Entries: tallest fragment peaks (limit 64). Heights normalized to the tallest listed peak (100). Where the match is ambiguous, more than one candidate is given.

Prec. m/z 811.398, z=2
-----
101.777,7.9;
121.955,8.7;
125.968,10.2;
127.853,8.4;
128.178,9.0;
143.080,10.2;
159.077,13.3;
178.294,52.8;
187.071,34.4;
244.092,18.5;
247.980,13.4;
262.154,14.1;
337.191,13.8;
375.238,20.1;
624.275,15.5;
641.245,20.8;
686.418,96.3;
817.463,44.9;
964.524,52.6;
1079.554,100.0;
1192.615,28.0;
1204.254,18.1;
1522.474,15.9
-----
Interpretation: GEENIDFMPTILSR, probability 99%
Formula: C70H112N18O24S
Cleavages seen: 7 of 13
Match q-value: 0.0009
Neutral mass: 1620.781 Da
Order not fixed by the main ion series: G1-E2, E3-I5, P9-I11, S13-R14
What each peak is: 159.077 a2 | 187.071 b2 | 244.092 int EN | 262.154 y2 | 375.238 y3 | 641.245 b6-NH3 | 686.418 y6 | 817.463 y7 | 964.524 y8 | 1079.554 y9

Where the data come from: The material is from Xenopus laevis. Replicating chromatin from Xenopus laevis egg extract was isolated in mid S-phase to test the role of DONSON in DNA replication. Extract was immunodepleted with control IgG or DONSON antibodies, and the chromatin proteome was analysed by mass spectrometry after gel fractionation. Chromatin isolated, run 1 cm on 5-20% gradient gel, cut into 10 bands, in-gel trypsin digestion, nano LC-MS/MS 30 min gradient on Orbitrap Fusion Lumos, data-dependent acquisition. Conditions of this sample: material: egg extract replicating chromatin; fraction: band 06. Proteolysis was carried out with trypsin. The instrument was Orbitrap Fusion Lumos.